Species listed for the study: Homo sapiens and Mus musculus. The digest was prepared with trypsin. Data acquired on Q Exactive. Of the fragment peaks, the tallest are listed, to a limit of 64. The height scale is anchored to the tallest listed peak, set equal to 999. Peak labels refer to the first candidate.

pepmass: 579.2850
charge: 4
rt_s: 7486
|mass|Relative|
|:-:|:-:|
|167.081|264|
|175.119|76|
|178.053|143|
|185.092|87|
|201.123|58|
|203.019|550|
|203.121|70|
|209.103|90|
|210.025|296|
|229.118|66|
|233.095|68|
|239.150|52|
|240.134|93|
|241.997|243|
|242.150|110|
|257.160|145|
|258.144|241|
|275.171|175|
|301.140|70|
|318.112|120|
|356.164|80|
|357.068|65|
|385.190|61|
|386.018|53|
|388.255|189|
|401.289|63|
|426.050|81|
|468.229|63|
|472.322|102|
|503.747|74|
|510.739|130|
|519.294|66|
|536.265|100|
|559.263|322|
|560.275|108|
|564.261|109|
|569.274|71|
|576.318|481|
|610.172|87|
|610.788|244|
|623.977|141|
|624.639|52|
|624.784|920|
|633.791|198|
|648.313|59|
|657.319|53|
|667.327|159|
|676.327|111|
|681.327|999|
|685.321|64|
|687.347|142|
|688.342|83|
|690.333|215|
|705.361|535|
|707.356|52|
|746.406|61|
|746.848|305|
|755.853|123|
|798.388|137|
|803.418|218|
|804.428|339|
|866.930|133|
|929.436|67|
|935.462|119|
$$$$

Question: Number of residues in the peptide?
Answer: 21 amino acid residues.

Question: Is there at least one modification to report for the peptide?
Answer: Modifications to report: none.

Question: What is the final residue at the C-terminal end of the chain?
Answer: K = lysine.

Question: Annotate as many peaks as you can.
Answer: 681.327 -> b13-H2O^2; 624.784 -> b12-H2O^2; 705.361 -> y6; 576.318 -> y5; 804.428 -> y7; 559.263 -> b11-H2O^2; 746.848 -> b14-H2O^2; 258.144 -> y2-NH3; 690.333 -> b13^2; 633.791 -> b12^2; 388.255 -> y3; 275.171 -> y2; 257.160 -> y2-H2O; 687.347 -> y6-H2O; 623.977 -> y17^3; 866.930 -> y16^2; 510.739 -> b10-H2O^2; 755.853 -> b14^2; 318.112 -> internal-EGM; 935.462 -> y8; 242.150 -> internal-LQ; 564.261 -> b5-H2O; 209.103 -> internal-AH; 356.164 -> b3-H2O; 233.095 -> a2; 229.118 -> internal-VE; 519.294 -> y4; 201.123 -> internal-VE-CO

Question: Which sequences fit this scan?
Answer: EMLAHGGGREPMLMVEGMLQK (very high, 99%)

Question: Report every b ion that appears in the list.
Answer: b12, b13 and b14.

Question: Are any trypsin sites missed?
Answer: Yes, 1; the enzyme did not cut after R9.